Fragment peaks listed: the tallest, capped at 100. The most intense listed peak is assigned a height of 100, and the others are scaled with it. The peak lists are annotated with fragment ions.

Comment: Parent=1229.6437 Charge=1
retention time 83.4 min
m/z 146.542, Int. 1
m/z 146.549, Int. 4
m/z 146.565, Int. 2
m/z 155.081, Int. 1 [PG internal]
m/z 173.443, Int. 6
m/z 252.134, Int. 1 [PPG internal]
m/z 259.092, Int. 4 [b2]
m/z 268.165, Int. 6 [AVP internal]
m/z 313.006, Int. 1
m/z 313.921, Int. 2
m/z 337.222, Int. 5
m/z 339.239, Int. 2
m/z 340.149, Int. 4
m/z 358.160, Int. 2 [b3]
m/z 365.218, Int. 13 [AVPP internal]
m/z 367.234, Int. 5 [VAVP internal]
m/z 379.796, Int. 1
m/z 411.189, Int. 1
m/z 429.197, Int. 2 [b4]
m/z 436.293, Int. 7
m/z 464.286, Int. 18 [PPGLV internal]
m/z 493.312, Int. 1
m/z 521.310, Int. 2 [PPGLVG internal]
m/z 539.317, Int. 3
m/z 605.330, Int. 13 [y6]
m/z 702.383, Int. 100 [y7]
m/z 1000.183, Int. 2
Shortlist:
1) EEVAVPPGLVGY (confidence 90%)
Molecular formula: C57H88N12O18; Theoretical neutral mass: 1228.6340 Da; Precursor mass error: +2.0 ppm; Matched intensity: 79%; Organism: Homo sapiens; Neutral mass: 1228.636 Da; Residues whose order the peaks leave open: P7-Y12

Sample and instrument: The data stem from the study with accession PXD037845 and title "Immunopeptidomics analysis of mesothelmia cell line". The sample derives from Homo sapiens. Enzyme: none (no digestion step). Data acquired on Orbitrap Fusion.